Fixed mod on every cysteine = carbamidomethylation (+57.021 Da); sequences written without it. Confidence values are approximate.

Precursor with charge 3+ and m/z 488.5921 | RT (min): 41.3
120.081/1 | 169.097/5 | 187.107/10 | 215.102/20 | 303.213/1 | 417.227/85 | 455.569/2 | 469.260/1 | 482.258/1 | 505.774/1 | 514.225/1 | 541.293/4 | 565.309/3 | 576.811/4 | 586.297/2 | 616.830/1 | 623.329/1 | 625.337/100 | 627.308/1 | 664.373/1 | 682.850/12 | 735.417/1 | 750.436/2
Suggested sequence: VDPAAFQAVFDRK
Reliability: 99%
Modified residues: none
Calculated monoisotopic mass: 1462.7569 Da
Precursor mass error: -1.6 ppm
Share of listed intensity explained: 97%
Backbone bonds with an ion: 9 of 12
Precursor neutral mass: 1462.754 Da
Residues whose order the peaks leave open: F6-Q7, F10-D11, R12-K13
Peak assignments: 625.337 -> y(11) 2+, 417.227 -> y(11) 3+, 215.102 -> b(2), 682.850 -> y(12) 2+, 187.107 -> a(2), 169.097 -> int PA, 541.293 -> y(9) 2+, 576.811 -> y(10) 2+, 565.309 -> y(4), 586.297 -> int PAAFQA, 455.569 -> y(12) 3+, 664.373 -> y(5), 735.417 -> y(6), 303.213 -> y(2), 120.081 -> Imm-F, 505.774 -> y(8) 2+, 616.830 -> y(11)-NH3 2+

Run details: Sample details: run type: standard. Fragmentation: HCD. These are synthetic peptides, not a digest.